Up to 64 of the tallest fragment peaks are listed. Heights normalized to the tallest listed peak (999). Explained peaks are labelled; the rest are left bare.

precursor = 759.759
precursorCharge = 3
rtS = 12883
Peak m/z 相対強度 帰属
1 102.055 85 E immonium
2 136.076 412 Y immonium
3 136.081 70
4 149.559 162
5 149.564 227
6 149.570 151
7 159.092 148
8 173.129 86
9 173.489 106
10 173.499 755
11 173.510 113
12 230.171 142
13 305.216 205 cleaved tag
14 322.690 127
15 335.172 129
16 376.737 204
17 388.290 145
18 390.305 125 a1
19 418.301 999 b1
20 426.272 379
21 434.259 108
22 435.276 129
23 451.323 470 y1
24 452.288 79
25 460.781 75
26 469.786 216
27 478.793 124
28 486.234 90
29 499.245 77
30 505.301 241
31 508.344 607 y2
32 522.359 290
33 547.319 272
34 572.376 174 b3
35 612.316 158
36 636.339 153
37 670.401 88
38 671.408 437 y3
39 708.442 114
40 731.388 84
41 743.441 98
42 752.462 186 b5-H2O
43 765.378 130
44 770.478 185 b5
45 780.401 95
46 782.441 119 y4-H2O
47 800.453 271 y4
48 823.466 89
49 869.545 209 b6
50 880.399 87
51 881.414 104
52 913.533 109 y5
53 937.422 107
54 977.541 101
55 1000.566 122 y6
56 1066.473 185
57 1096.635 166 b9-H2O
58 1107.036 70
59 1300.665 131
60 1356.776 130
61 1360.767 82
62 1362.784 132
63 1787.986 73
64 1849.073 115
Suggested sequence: (+304.21)-LPGPTVSASYSLEYGK(+304.21)
Confidence: confident, 99%
Elemental formula: C92[13C]14H167N19[15N]4O31 | Monoisotopic mass: 2276.2549 Da | Explained intensity: 41% | Bond coverage: 10 of 15 | Protein match: Adenine phosphoribosyltransferase (Aprt, P08030) | Residues: 92-107 | Taxon: Mus musculus | Residues the ladder does not order: P2-G3, P4-T5, S7-Y10

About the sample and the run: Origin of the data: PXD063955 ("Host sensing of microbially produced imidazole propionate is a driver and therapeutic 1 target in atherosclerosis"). Organism of origin: Mus musculus. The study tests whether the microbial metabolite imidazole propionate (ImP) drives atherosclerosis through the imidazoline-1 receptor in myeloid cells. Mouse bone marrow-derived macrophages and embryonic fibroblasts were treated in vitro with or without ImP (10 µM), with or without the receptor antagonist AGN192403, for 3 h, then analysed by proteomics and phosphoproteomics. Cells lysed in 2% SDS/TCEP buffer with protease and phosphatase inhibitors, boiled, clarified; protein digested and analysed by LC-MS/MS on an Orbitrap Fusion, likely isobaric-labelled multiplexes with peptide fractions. Protease used: trypsin. Instrument: Orbitrap Fusion (fragmentation by HCD).